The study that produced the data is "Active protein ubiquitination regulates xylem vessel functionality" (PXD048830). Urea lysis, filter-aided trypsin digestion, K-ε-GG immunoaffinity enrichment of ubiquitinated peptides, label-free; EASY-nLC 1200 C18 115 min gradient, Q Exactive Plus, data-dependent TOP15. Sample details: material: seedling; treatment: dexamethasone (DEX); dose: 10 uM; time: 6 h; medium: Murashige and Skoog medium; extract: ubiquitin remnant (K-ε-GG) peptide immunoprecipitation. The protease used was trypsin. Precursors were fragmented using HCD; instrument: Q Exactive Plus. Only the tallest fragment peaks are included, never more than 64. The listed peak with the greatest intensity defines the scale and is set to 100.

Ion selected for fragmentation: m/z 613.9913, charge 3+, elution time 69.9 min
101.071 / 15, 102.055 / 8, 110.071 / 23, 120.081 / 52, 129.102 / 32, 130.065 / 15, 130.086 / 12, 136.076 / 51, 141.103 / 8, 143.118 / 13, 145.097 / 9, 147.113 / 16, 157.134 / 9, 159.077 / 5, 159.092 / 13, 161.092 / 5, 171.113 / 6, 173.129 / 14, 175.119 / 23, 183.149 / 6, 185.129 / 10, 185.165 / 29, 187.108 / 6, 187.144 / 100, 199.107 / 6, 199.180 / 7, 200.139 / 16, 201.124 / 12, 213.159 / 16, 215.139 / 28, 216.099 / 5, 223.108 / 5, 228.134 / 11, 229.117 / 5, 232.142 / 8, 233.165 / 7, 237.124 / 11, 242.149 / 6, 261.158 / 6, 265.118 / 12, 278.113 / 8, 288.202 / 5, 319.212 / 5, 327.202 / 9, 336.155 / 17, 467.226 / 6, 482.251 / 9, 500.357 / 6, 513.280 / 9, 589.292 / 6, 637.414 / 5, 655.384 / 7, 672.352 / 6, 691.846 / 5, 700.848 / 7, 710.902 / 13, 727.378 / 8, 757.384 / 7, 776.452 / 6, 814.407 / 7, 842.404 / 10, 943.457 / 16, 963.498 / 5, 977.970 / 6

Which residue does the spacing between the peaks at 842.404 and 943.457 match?
The gap amounts to 101.053; the matching residue is threonine (T) at residue mass 101.048.

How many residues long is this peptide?
Peptide length = 15 residues.

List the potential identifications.
- IVNLGSAK(gg)TDLFYER | very strong, 99%

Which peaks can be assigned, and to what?
175.119 = y(1)+; 467.226 = y(3)+; 727.378 = y(5)+; 842.404 = y(6)+; 943.457 = y(7)+; 700.848 = y(11)++; 757.384 = y(12)++; 814.407 = y(13)++; 213.159 = b(2)+; 327.202 = b(3)+; 655.384 = b(7)+; 691.846 = y(11)-H2O++; 185.165 = a(2)+; 216.099 = int. GSA; 102.055 = immonium E; 120.081 = immonium F; 136.076 = immonium Y

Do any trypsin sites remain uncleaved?
Missed sites: 0.